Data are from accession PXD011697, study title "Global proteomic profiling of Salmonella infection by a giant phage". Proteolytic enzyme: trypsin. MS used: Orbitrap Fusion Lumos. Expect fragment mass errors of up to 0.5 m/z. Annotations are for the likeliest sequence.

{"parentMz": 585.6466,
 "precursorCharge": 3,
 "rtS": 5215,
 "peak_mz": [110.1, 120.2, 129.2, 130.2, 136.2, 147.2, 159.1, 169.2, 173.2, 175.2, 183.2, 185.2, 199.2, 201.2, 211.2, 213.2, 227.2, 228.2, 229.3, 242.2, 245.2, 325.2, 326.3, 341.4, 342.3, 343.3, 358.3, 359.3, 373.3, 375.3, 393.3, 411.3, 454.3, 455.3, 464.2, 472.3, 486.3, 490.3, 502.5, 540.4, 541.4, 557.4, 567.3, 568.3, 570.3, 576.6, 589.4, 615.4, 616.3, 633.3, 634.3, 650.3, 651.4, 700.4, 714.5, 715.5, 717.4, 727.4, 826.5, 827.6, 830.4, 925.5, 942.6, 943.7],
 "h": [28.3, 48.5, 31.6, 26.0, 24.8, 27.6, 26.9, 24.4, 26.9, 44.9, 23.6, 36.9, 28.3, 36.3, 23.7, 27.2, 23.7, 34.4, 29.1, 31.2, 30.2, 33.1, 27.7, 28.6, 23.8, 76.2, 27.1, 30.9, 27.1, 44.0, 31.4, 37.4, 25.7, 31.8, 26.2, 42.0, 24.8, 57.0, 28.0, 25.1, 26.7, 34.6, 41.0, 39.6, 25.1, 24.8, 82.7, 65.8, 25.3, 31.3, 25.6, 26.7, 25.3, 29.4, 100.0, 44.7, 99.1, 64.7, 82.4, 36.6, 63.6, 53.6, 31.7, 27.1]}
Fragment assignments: y1 (175.2); b2-NH3 (211.2); b2 (228.2); b3-H2O (325.2); b3 (343.3); y3-NH3 (358.3); y6^2 (359.3); y3 (375.3); b9-H2O^2 or b4-H2O (454.3); b4 (472.3); y4 (490.3); y10-H2O^2 (541.4); b5-H2O (567.3); y5 (589.4); b12^2 (633.3); y6-NH3 (700.4); y6 (717.4); b7 (727.4); b8 (826.5); b8+i (827.6); y7 (830.4)
Shortlist: {"(ac)-KGDEIAAVVLQVDAER": 0.85, "something else": 0.15}
Modified residues: acetylation on the N-terminus
Chemical formula: C75H127N21O27
Precursor mass error: -1.7 ppm
Matched intensity: 42%
Bonds covered: 11 of 15
Observed mass: 1753.918 Da